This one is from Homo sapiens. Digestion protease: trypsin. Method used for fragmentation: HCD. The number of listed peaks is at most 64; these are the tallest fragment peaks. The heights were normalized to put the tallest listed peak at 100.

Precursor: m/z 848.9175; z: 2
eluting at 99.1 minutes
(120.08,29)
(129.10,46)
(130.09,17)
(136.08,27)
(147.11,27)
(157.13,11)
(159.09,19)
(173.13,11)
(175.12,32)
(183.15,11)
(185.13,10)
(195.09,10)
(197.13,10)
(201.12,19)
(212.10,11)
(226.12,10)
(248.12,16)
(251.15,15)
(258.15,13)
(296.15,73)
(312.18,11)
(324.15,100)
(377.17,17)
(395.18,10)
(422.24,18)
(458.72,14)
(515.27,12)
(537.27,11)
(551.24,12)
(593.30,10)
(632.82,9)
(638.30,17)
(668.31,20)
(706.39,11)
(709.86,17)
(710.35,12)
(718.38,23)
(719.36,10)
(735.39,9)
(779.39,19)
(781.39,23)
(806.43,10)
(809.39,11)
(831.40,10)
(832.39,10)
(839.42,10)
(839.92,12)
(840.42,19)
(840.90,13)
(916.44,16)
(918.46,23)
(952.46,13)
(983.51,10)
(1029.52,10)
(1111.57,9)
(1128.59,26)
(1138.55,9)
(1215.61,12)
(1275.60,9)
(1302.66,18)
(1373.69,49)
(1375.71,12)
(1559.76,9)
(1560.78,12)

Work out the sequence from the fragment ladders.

Precursor at m/z 848.9175 and 2+, hence neutral mass 1695.820 Da.

Take water plus a proton (19.018) as the start and read the y series from the C-terminus:
y1 147.11: +128.09 = K
y3 422.24: +275.13 = a gap consistent with F + Q, or K + M(+15.99)
y4 537.27: +115.03 = D
y5 668.31: +131.04 = M
y6 781.39: +113.08 = L/I
y7 918.46: +137.07 = H
y9 1128.59: +210.13 = a gap consistent with L/I + P
y10 1215.61: +87.02 = S
y11 1302.66: +87.05 = S
y12 1373.69: +71.03 = A
y13 1559.76: +186.07 = W
Mass difference, last y ion to MH+: 137.07 = H

Reading the b ions from the N-terminus, with a proton (1.007) as the start:
b2 324.15: +323.14 = a gap consistent with H + W
b3 395.18: +71.03 = A
b(n) 779.39: +384.21 = an unresolved gap
b(n) 916.44: +137.05 = H
b(n) 1275.60: +359.16 = an unresolved gap
Gap between the last b ion and the whole peptide (MH+, less water): 403.22 = an unresolved gap

Partial sequence: HWASS[gap 210.13]HLMD[gap 275.13]K. Read L as L or I.

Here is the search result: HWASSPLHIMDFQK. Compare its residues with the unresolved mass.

- PL: calculated 210.137, observed 210.13
- FQ: calculated 275.127, observed 275.13
Peptide mass: 1695.819 Da (calculated).

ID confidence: 99%
Assignments:
- 120.08: imm(F)
- 129.10: y1-H2O
- 130.09: y1-NH3
- 147.11: y1
- 159.09: imm(W)
- 251.15: LH internal
- 258.15: y2-NH3
- 296.15: a2
- 324.15: b2
- 377.17: b3-H2O
- 395.18: b3
- 422.24: y3
- 458.72: b8^2+
- 515.27: b9^2+
- 537.27: y4
- 551.24: b5-H2O
- 638.30: b11^2+
- 668.31: y5
- 779.39: b7
- 781.39: y6
- 839.92: precursor-H2O^2+
- 840.42: precursor-H2O^2+ 13C
- 916.44: b8
- 918.46: y7
- 1111.57: y9-NH3
- 1128.59: y9
- 1215.61: y10
- 1275.60: b11
- 1302.66: y11
- 1373.69: y12
- 1559.76: y13